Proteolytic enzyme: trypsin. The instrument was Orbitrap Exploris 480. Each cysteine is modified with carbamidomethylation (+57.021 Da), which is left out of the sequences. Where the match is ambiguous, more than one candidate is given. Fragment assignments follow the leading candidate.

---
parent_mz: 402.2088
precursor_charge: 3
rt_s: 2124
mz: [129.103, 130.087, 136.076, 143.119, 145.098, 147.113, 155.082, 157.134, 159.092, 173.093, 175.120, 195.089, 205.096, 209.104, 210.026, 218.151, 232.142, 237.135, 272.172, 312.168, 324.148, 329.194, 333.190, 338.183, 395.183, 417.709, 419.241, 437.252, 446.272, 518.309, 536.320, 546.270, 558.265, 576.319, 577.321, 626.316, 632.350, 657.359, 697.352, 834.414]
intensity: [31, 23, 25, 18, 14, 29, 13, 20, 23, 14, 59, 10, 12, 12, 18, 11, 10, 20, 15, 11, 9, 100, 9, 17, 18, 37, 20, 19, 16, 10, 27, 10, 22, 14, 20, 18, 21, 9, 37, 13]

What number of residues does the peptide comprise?
Number of residues: 11.

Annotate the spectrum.
y1 at 147.113, y2 at 218.151, y6 at 626.316, y7 at 697.352, y8 at 834.414, y8++ at 417.709, y10++ at 546.270, y1-H2O at 129.103, y1-NH3 at 130.087, a2 at 157.134, internal AWH at 395.183, Imm-Y at 136.076, Imm-W at 159.092

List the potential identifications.
LAWHASGTYAK
Posterior probability: 99%
Probably mixed in: VHTVVINDPGR (3+), giving y1 at 175.120, y2 at 232.142, b2 at 237.135, y3 at 329.194, b3 at 338.183, b4 at 437.252, b5 at 536.320, y5 at 558.265